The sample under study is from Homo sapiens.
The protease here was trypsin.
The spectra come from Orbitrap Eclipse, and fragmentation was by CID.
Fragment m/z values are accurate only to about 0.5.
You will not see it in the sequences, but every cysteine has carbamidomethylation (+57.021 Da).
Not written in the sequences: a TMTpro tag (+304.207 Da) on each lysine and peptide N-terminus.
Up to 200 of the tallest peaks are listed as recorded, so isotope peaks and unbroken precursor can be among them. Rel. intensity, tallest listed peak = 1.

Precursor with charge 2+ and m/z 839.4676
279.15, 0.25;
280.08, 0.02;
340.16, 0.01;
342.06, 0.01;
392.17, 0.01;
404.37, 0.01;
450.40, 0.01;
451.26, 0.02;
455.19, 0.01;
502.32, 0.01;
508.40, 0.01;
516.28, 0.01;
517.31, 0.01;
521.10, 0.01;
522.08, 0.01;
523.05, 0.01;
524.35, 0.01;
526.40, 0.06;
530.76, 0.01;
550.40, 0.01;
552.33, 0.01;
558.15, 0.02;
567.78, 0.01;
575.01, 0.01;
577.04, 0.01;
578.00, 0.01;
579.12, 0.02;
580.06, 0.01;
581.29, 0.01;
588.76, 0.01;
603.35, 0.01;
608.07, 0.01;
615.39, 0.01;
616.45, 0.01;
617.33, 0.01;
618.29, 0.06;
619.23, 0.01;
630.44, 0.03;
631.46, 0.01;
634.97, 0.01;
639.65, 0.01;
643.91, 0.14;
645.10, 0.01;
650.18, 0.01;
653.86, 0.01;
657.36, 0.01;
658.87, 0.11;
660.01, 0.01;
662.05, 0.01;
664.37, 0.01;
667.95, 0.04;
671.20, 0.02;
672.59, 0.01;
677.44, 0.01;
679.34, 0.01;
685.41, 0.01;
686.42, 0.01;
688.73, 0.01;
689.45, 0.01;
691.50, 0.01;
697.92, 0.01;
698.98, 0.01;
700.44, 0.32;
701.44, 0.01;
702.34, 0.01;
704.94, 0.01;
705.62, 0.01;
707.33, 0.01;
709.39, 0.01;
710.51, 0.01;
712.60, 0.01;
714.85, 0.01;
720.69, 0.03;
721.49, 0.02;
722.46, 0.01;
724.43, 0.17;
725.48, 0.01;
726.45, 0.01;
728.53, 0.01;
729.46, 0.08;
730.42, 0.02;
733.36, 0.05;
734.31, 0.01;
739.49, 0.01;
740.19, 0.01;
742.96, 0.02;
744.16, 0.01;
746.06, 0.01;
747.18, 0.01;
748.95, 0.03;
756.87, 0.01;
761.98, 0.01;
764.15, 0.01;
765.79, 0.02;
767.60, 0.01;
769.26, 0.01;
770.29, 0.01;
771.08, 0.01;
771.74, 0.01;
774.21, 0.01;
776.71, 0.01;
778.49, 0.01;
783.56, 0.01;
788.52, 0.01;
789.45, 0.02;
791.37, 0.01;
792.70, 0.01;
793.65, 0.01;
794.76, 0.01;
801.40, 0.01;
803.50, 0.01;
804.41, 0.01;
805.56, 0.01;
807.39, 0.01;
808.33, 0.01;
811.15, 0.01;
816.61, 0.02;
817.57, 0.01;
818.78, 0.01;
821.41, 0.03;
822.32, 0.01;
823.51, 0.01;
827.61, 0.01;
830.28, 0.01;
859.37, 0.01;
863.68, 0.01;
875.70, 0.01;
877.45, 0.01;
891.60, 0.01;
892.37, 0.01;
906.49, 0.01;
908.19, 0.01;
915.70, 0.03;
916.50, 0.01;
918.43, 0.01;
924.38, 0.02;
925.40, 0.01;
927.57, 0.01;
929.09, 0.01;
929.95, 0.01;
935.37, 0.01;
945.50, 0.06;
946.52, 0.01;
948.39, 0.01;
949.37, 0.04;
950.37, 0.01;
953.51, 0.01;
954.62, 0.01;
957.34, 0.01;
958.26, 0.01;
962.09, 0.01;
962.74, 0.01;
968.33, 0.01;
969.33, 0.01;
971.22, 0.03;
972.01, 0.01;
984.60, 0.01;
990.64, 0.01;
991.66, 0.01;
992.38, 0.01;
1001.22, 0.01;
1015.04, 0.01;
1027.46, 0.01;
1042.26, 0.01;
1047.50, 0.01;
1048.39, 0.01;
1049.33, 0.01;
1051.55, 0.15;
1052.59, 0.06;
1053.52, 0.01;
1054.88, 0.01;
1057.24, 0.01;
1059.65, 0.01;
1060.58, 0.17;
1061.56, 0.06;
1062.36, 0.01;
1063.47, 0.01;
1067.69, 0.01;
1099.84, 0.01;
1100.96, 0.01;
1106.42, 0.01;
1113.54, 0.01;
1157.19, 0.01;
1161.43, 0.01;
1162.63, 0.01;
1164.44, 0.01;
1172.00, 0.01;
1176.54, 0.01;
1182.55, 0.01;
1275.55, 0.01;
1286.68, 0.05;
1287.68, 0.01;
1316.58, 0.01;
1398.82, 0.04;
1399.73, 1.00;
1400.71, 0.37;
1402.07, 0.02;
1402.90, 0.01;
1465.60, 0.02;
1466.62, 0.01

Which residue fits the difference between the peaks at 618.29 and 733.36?
The peaks are 115.07 apart, matching aspartate (D) with residue mass 115.03.

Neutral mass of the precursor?
Mass (neutral) 1676.921 Da, computed as (m/z − 1.00728) × 2.

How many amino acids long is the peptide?
A total of 12 residues.

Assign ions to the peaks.
1399.73 b10, 1400.71 b10 M+1, 279.15 y2, 1060.58 b7, 729.46 b4, 618.29 y5, 945.50 b6, 1061.56 b7 M+1, 733.36 y6, 1286.68 b9, 949.37 y8, 630.44 b3, 730.42 b4 M+1, 950.37 y8 M+1, 946.52 b6 M+1, 1287.68 b9 M+1, 619.23 y5 M+1, 734.31 y6 M+1, 631.46 b3 M+1

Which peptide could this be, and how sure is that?
VLIVSEDPELPY
Confidence in the match: almost certain